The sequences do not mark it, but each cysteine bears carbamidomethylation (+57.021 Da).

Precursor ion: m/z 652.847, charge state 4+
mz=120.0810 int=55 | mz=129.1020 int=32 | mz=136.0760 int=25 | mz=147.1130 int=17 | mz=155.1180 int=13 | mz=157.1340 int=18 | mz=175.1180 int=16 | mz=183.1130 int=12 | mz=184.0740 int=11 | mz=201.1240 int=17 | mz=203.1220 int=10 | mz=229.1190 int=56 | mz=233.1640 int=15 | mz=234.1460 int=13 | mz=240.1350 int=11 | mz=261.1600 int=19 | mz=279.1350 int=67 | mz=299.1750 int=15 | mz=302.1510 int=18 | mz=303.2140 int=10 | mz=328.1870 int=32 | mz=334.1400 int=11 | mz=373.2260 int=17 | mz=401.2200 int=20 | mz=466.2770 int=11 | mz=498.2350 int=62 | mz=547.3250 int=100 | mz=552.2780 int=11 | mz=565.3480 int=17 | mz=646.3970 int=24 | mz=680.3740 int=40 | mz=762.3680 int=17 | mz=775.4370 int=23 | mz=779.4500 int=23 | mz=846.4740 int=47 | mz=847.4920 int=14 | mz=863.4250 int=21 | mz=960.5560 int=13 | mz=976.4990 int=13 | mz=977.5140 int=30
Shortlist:
  AIGVLPLETVSVHPMRPLYEACR: low
  IFGYLERPVFHELTRSMQTRK: very low
More than one sequence is compatible with the scan.
Neutral mass: 2607.359 Da
Annotated peaks (first sequence): 136.0760 -> immonium Y | 157.1340 -> a2 | 175.1180 -> y1

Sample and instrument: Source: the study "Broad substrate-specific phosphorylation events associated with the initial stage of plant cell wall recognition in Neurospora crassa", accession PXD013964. Organism: Neurospora crassa. Sample conditions: strain: FGSC 2489; genotype: wild type; medium: Vogel's salts, pre-grown on 2% sucrose; treatment: D-galacturonic acid + L-rhamnose; dose: 1 mM each; time: 2 minute. Proteolysis was carried out with trypsin. Instrument | Q Exactive.